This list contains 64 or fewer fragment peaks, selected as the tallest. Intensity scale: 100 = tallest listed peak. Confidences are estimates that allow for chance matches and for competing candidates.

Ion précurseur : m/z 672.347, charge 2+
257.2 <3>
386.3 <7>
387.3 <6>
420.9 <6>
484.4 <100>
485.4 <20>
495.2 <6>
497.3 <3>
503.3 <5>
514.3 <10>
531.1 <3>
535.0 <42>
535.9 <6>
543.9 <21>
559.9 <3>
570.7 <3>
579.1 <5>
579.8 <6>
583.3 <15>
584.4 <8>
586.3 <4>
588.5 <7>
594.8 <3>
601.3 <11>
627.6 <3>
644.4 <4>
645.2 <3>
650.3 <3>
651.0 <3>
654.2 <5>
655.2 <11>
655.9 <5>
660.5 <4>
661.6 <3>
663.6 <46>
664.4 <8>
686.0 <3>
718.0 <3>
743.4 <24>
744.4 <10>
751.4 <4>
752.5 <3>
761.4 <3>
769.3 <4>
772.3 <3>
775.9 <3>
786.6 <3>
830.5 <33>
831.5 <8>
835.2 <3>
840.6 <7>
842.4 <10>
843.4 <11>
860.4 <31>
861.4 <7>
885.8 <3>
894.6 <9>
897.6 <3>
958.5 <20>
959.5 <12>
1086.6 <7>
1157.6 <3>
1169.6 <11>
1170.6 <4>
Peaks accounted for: y4 484.4 | parent-H2O^2 663.6 | y9-H2O^2 535.0 | y7 830.5 | b7 860.4 | y6 or b6-H2O 743.4 | y9^2 543.9 | y4 iso1 485.4 | y8 958.5 | y5 or b5-H2O 583.3 | y8 iso1 959.5 | b5 601.3 | b7-NH3 843.4 | b10 1169.6 | b7-H2O 842.4 | b4 514.3 | y7 iso1 831.5 | y9 1086.6 | b3 386.3 | b7 iso1 861.4 | y3 387.3 | b10 iso1 1170.6 | b6 761.4 | b4-NH3 497.3 | y10 1157.6 | y2-NH3 257.2
Candidates, best first:
- WAQQSC[Carbamidomethyl]VPLVR [0.99]
Formula: C59H94N18O16S | Calculated mass: 1342.6816 Da | Explained intensity: 73% | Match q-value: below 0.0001

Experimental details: This sample is of Magallana gigas origin. Recorded for this sample: material: gill mitochondria; extract: phosphoprotein-enriched mitochondrial proteins. Digestion of the proteins employed trypsin. Fragments were measured at unit resolution, so match them within 0.5 m/z.